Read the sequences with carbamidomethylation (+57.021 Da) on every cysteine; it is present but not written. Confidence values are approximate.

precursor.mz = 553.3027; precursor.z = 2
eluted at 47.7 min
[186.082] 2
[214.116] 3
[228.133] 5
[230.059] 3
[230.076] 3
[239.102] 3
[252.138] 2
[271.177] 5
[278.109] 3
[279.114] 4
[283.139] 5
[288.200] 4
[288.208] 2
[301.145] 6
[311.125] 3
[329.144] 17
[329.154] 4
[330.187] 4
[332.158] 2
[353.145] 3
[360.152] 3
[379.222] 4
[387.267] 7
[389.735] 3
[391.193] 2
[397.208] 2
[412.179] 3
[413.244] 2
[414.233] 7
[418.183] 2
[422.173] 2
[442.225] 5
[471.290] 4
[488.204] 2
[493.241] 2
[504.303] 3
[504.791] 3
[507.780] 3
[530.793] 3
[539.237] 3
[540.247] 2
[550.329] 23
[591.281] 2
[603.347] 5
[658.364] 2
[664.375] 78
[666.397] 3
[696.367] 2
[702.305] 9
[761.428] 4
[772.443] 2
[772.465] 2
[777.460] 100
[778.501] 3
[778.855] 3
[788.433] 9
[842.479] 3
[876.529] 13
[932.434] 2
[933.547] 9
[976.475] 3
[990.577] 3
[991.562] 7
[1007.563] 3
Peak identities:
- 214.116: internal GGV
- 228.133: internal LN
- 230.076: b3
- 271.177: y2-NH3
- 278.109: internal NY
- 288.200: y2
- 329.144: b4
- 387.267: y3
- 391.193: internal LNY
- 414.233: a5
- 442.225: b5
- 539.237: b6-NH3
- 550.329: y4
- 664.375: y5
- 702.305: b7-NH3
- 777.460: y6
- 876.529: y7
- 933.547: y8
- 990.577: y9
Suggested sequence: N[Deamidated]GGVLNYVLR
Conf.: 95%
Mods: deamidation on N1 | Calculated mass: 1104.5928 Da | Matched intensity: 68% | Backbone bonds with an ion: 8 of 9 | From protein: Aconitate hydratase (acnA, A0A0H3CE29) | Position in protein: 880-889 | Protein's organism: Caulobacter vibrioides | Residues the ladder does not order: L9-R10

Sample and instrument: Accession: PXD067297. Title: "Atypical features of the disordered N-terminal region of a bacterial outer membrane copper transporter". The biological material was derived from Caulobacter vibrioides NA1000. Experimental condition: strain: NA1000; medium: PYE. Cleaved with trypsin. Source instrument: timsTOF Pro.